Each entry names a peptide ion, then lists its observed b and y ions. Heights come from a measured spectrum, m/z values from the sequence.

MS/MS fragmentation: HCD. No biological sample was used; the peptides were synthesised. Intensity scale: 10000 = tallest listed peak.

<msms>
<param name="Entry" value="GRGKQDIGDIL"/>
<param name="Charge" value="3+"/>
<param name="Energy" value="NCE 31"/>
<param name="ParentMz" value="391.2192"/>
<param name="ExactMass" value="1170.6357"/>
<mass>132.102 321.670 378.212 399.246 406.722 464.236 527.305 642.332 755.416 812.437 927.464</mass>
<intensity>10000 3696 1866 1192 1000 7207 1108 5835 1031 1154 6060</intensity>
<annotation>"y1" "b6++" "b7++" "b4" "b8++" "b9++" "b5" "b6" "b7" "b8" "b9"</annotation>
</msms>

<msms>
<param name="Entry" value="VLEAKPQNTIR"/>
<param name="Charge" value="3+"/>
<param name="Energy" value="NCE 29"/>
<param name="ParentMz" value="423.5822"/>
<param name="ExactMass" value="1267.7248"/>
<mass>175.119 213.160 364.706 389.251 428.754 464.272 503.294 528.793 585.336 631.352 728.405 856.500 927.537</mass>
<intensity>956 916 1501 95 1577 1144 468 1652 2170 461 10000 462 572</intensity>
<annotation>"y1" "b2" "y6++" "y3" "y7++" "y8++" "y4" "y9++" "y10++" "y5" "y6" "y7" "y8"</annotation>
</msms>

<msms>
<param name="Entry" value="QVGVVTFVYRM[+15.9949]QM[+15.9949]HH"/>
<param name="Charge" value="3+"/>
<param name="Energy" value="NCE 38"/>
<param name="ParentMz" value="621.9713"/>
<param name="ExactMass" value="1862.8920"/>
<mass>156.077 228.134 285.156 293.136 384.224 440.171 517.718 640.787 691.311 712.871 740.845 818.890 1034.429</mass>
<intensity>10000 822 399 612 89 138 58 238 362 102 242 157 129</intensity>
<annotation>"y1" "b2" "b3" "y2" "b4" "y3" "y7++" "y9++" "y10++" "b12++" "y11++" "y13++" "y7"</annotation>
</msms>

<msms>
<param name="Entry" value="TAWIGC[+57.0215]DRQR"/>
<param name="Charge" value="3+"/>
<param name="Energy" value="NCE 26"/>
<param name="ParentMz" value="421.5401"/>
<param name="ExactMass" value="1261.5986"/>
<mass>173.092 175.119 230.143 303.178 359.171 367.672 396.182 452.725 459.279 545.764 581.283</mass>
<intensity>989 349 252 79 334 49 2191 4155 264 10000 1373</intensity>
<annotation>"b2" "y1" "y3++" "y2" "b3" "y5++" "y6++" "y7++" "y3" "y8++" "y9++"</annotation>
</msms>

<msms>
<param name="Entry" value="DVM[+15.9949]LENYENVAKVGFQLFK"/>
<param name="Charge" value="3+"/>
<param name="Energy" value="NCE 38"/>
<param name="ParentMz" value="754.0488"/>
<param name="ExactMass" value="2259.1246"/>
<mass>147.113 215.103 294.181 362.138 407.265 475.222 483.792 519.311 535.324 604.265 625.866 682.392 690.388 739.414 771.919 828.941 838.482 881.371 950.004 966.577 1037.614 1136.683 1250.726 1379.768 1542.832</mass>
<intensity>4502 8027 6382 10000 2686 609 394 580 1407 520 438 1482 727 7227 884 947 6260 219 583 3896 5498 1431 2120 1089 400</intensity>
<annotation>"y1" "b2" "y2" "b3" "y3" "b4" "y8++" "y9++" "y4" "b5" "y11++" "y5" "y12++" "y6" "y13++" "y14++" "y7" "b7" "y16++" "y8" "y9" "y10" "y11" "y12" "y13"</annotation>
</msms>